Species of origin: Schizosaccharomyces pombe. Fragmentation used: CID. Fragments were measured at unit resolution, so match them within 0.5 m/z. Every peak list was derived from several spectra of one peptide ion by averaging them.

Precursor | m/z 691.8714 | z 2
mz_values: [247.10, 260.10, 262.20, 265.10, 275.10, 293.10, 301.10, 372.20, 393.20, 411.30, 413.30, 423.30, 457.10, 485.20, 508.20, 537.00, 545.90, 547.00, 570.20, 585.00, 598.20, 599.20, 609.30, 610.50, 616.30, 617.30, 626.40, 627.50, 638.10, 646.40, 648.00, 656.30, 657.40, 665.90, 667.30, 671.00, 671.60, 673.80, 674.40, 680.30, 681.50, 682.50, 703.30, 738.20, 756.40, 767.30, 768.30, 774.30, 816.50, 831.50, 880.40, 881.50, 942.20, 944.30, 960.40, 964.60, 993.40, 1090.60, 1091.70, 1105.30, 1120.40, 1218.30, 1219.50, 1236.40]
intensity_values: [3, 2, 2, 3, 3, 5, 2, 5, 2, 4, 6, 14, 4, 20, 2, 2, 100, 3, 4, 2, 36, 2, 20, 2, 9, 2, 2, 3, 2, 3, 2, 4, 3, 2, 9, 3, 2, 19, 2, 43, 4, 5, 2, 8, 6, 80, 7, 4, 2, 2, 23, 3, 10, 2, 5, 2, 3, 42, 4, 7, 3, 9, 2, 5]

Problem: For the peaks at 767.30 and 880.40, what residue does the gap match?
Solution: Between the peaks lies a gap of 113.10, matching leucine or isoleucine (L/I), for which the residue mass is 113.08.

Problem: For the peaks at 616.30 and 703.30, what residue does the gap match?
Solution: The spacing comes out at 87.00. That corresponds to serine (S), residue mass 87.03.

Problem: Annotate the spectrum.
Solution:
  260.10 y2
  423.30 y3
  609.30 y4
  680.30 y5
  767.30 y6
  880.40 y7
  1090.60 y9
  545.90 y9^2
  293.10 b2
  616.30 b5
  703.30 b6
  774.30 b7
  960.40 b8
  275.10 b2-18
  372.20 b3-18
  485.20 b4-18
  598.20 b5-18
  756.40 b7-18
  265.10 a2
  599.20 b5-18 M+1
  617.30 b5 M+1
  768.30 y6 M+1
  881.50 y7 M+1
  1091.70 y9 M+1

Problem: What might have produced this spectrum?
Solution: EYPLLSAWYLK
Chance of being right: 99%
Next best: none found